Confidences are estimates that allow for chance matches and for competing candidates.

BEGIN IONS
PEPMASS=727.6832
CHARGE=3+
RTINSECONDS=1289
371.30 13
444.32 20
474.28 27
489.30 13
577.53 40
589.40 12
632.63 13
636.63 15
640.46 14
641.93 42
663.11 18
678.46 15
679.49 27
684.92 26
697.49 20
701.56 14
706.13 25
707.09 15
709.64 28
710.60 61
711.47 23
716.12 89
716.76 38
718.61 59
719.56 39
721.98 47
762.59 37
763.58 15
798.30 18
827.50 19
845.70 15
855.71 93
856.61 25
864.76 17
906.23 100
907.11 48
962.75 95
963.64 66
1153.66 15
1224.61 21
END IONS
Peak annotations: 474.28 y4; 589.40 y5 +D; 1153.66 y10; 577.53 y10++; 641.93 y11++ +E; 706.13 y12++ +Q; 762.59 y13++ +L; 855.71 y15++ +GE; 906.23 y16++ +T; 962.75 y17++ +L; 684.92 y18+++ +K; 371.30 b3 +EKL; 640.46 b6-H2O; 444.32 a4; 721.98 p-H2O+++
Leading candidate: EKLTGELQEGQQNHDAMPR, 99%
Mods: none | Bonds covered: 10 of 18 | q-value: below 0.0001 | Neutral mass: 2180.028 Da | Order not fixed by the main ion series: G5-E6, G10-H14, A16-R19

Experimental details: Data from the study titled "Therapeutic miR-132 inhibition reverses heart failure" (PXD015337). Origin (species): Rattus norvegicus. Sample conditions: material: neonatal rat cardiomyocytes, membrane protein fraction. enzyme=trypsin. Run on Orbitrap Fusion Lumos. Fragment masses are of low resolution, good to about 0.5 m/z.